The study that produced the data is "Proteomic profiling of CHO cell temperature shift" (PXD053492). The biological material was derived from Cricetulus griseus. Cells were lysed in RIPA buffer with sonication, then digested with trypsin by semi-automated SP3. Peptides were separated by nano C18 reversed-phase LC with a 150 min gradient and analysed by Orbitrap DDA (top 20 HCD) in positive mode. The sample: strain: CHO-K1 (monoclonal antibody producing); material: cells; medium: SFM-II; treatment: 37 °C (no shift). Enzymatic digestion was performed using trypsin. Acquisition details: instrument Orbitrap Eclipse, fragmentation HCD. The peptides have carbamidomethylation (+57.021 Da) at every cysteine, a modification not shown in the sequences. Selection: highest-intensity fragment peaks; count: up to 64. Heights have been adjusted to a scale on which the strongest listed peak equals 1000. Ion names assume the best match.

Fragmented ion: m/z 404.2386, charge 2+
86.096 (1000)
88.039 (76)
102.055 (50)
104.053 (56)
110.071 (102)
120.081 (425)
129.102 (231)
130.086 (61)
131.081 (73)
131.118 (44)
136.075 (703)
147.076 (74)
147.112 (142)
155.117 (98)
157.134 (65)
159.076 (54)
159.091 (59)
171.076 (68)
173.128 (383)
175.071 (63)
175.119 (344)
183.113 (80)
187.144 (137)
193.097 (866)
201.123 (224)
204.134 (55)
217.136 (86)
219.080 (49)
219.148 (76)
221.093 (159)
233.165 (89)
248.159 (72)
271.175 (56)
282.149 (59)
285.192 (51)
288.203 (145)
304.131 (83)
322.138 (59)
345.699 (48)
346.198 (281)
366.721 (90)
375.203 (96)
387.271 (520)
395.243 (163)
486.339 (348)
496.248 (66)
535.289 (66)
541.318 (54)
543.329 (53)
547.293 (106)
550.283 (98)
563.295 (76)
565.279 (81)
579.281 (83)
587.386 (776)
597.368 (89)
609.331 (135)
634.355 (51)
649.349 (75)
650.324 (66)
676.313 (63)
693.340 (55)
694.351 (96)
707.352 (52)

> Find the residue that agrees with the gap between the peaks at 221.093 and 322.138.
The gap amounts to 101.045; the matching residue is threonine (T) at residue mass 101.048.

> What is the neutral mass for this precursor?
It is 806.463 Da, since (m/z − 1.00728) × 2 gives that value.

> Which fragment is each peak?
175.119 y1
288.203 y2
387.271 y3
486.339 y4
587.386 y5
221.093 b2
322.138 b3
271.175 y2-NH3
285.192 y5-H2O++
366.721 y6-H2O++
304.131 b3-H2O
193.097 a2
173.128 internal TV-CO
183.113 internal TV-H2O
201.123 internal TV
86.096 immonium L/I
136.075 immonium Y

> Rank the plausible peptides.
GYTVVLR
Est. probability: 95%

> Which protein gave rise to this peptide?
Essential for reactive oxygen species protein (I79_002440, G3GXF0), residues 182 to 188 (not unique: other genes encoding it, 1).